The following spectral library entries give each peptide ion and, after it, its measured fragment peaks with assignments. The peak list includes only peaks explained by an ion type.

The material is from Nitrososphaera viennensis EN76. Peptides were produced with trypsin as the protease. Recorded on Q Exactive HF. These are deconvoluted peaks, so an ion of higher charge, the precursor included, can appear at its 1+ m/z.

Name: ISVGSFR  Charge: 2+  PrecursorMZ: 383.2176
86.097 = 100% "imm(L/I)"
652.341 = 56% "y6"
565.309 = 36% "y5"
466.240 = 28% "y4"
72.081 = 23% "imm(V)"
173.128 = 15% "a2"
201.123 = 11% "b2"
175.119 = 6% "y1"
634.327 = 4% "y6-18"
159.113 = 3% "int. SV-28"
305.160 = 3% "y2-17"
183.113 = 3% "b2-18"
120.081 = 2% "imm(F)"
409.219 = 2% "y3"
449.213 = 2% "y4-17"
158.092 = 2% "y1-17"
187.108 = 2% "int. SV"
392.193 = 1% "y3-17"
548.283 = 1% "y5-17"
322.187 = 1% "y2"
Conf.: very strong

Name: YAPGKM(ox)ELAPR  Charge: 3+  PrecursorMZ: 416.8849
1014.538 = 100% "y9"
136.076 = 80% "imm(Y)"
207.113 = 54% "a2"
950.540 = 51% "y9-64"
917.484 = 22% "y8"
175.119 = 19% "y1"
668.372 = 17% "y6-64"
343.209 = 16% "y3"
853.489 = 15% "y8-64"
235.107 = 14% "b2"
456.292 = 14% "y4"
272.171 = 13% "y2"
585.335 = 12% "y5"
732.371 = 11% "y6"
186.124 = 9% "int. GK"
283.176 = 7% "int. PGK"
996.526 = 5% "y9-18"
430.736 = 4% "y7^2"
Conf.: very strong

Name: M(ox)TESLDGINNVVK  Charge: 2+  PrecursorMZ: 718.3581
858.468 = 100% "y8"
249.090 = 89% "b2"
1058.584 = 83% "y10"
743.440 = 70% "y7"
1187.627 = 45% "y11"
971.552 = 39% "y9"
573.335 = 36% "y5"
378.133 = 34% "b3"
221.096 = 29% "a2"
286.140 = 26% "int. LDG"
147.113 = 24% "y1"
246.181 = 19% "y2"
185.092 = 18% "b2-64"
447.155 = 18% "b4-18"
1270.666 = 16% "y12-18"
231.080 = 14% "b2-18"
360.122 = 14% "b3-18"
1169.607 = 13% "y11-18"
459.293 = 12% "y4"
129.103 = 10% "y1-18"
465.164 = 10% "b4"
130.086 = 10% "y1-17"
229.093 = 9% "int. NN"
Conf.: very strong

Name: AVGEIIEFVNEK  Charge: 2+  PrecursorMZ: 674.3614
143.118 = 100% "a2"
878.462 = 68% "y7"
1177.610 = 54% "y10"
765.377 = 53% "y6"
171.113 = 44% "b2"
991.549 = 34% "y8"
636.334 = 34% "y5"
390.199 = 32% "y3"
357.176 = 29% "b4"
300.155 = 28% "int. GEI"
187.071 = 21% "int. GE"
489.267 = 13% "y4"
243.134 = 12% "int. EI"
228.134 = 12% "b3"
286.140 = 11% "int. VGE"
129.102 = 8% "y1-18"
147.113 = 8% "y1"
329.181 = 8% "a4"
258.145 = 8% "y2-18"
442.265 = 8% "a5"
470.263 = 8% "b5"
227.175 = 7% "int. II"
215.139 = 7% "int. EI-28"
159.077 = 7% "int. GE-28"
199.181 = 6% "int. II-28"
120.081 = 6% "imm(F)"
Conf.: very strong

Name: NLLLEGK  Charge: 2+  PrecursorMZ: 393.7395
86.097 = 100% "imm(L/I)"
559.345 = 54% "y5"
200.139 = 40% "a2"
199.180 = 34% "int. LL-28"
446.260 = 19% "y4"
204.134 = 18% "y2"
147.113 = 12% "y1"
333.176 = 12% "y3"
129.102 = 11% "y1-18"
672.426 = 11% "y6"
227.175 = 11% "int. LL"
228.134 = 9% "b2"
84.081 = 7% "imm(K-17)"
130.086 = 6% "y1-17"
87.056 = 5% "a1"
413.240 = 3% "int. LLEG"
341.218 = 3% "b3"
Conf.: very strong